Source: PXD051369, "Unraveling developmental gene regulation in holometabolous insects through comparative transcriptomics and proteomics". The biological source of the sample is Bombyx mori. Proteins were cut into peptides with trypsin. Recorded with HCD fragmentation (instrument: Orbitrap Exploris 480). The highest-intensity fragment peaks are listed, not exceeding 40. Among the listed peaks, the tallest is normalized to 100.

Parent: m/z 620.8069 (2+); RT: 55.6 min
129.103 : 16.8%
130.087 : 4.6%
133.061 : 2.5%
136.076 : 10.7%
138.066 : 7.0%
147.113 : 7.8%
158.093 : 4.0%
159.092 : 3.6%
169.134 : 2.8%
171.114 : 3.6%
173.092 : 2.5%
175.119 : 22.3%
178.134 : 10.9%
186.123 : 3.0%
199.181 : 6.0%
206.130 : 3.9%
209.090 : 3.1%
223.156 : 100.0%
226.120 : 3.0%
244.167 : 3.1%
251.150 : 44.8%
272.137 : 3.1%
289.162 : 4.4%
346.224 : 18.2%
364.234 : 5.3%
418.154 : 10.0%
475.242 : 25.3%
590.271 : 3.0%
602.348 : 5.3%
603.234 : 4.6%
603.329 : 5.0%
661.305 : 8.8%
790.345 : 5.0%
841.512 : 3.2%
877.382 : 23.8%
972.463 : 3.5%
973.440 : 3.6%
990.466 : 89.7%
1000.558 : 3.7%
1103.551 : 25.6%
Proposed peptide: HILSEADWNR - very strong
Modifications: none | Calculated mass: 1239.5996 Da | Matched intensity: 76% | Bonds covered: 9 of 9 | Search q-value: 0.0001 | Protein's organism: Bombyx mori
What each peak is:
223.156,a2
990.466,y8
251.150,b2
1103.551,y9
475.242,y3
877.382,y7
175.119,y1
346.224,b3-H2O
661.305,y5
364.234,b3
790.345,y6
289.162,y2
158.093,y1-NH3
973.440,y8-NH3
159.092,W immonium
972.463,y8-H2O
272.137,y2-NH3
590.271,y4